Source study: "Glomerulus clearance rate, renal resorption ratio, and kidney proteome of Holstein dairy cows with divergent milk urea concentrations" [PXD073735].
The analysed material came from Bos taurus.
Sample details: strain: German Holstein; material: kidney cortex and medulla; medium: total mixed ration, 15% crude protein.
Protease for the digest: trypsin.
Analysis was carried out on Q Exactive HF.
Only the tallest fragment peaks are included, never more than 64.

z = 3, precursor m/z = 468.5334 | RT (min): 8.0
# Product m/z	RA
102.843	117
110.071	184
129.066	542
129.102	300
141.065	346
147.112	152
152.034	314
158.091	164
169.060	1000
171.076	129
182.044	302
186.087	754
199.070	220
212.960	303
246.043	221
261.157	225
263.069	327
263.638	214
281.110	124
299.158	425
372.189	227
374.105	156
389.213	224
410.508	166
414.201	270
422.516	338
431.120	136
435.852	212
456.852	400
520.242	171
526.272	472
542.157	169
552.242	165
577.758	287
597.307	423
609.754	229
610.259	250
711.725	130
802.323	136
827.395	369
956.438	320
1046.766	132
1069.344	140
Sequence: GQDM[Oxidation]ETEAHQNK, secure
PTMs: oxidation on M4
Elemental formula: C54H86N18O24S
Monoisotopic mass: 1402.5783 Da
Share of listed intensity explained: 61%
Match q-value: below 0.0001
Explained peaks:
y1: 147.112
y2: 261.157
y3: 389.213
y4: 526.272
y4(2+): 263.638
y5: 597.307
y5(2+): 299.158
y7: 827.395
y7(2+): 414.201
y8: 956.438
y9(2+): 552.242
y10(2+): 609.754
b2: 186.087
y1-H2O: 129.102
y3-NH3: 372.189
y9-CH4SO(2+): 520.242
y10-CH4SO(2+): 577.758
b2-NH3: 169.060
b4-NH3: 431.120
a2: 158.091
internal DM[Oxidation]: 263.069
immonium H: 110.071
y10(2+) isotope: 610.259